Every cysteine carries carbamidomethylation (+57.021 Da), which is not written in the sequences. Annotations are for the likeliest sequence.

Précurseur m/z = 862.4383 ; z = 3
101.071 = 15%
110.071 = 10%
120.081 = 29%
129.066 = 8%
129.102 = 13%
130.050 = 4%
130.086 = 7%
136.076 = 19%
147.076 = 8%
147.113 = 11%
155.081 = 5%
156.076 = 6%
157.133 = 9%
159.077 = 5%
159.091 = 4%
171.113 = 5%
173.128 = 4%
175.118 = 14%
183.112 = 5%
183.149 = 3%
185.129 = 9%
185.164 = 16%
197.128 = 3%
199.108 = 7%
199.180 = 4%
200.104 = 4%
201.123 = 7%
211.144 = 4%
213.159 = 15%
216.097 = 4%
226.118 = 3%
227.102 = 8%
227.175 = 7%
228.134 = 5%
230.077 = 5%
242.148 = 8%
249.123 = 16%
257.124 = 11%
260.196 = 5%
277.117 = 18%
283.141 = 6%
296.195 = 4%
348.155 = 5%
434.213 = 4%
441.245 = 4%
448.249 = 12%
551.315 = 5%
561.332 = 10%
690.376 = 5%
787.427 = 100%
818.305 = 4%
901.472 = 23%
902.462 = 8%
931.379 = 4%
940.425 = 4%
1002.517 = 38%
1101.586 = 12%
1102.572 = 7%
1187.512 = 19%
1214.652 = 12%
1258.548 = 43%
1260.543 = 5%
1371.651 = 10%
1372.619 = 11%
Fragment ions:
  101.071 a2
  110.071 imm H
  129.066 b2
  136.076 imm Y
  157.133 internal LA-CO
  173.128 internal VT-CO
  175.118 y1
  183.112 internal VT-H2O
  185.129 internal LA
  185.164 internal IV-CO
  199.108 internal PE-CO
  199.180 internal II-CO
  200.104 internal AQ
  201.123 internal VT
  213.159 internal IV
  216.097 internal TN
  227.102 internal PE
  227.175 internal II
  242.148 internal QL
  257.124 b3
  441.245 b5
  448.249 y4
  561.332 y5
  690.376 y6
  787.427 y7
  901.472 y8
  1002.517 y9
  1101.586 y10
  1187.512 b11
  1258.548 b12
Possible identities:
#1 GAQLAMYHADEAIIVTNPEISSVR, high
Mods: none; Molecular formula: C112H181N31O37S; Theoretical neutral mass: 2584.2955 Da; Error: -1.0 ppm; Share of listed intensity explained: 64%; Backbone bonds with an ion: 13 of 23; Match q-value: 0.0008; Precursor neutral mass: 2584.293 Da; Order not fixed by the main ion series: G1-A2, L4-A5, M6-E11, S21-V23

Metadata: Proteolytic enzyme: trypsin. Acquisition was done on Q Exactive. Where isotope peaks gave a fragment's charge, it was converted to its singly charged m/z.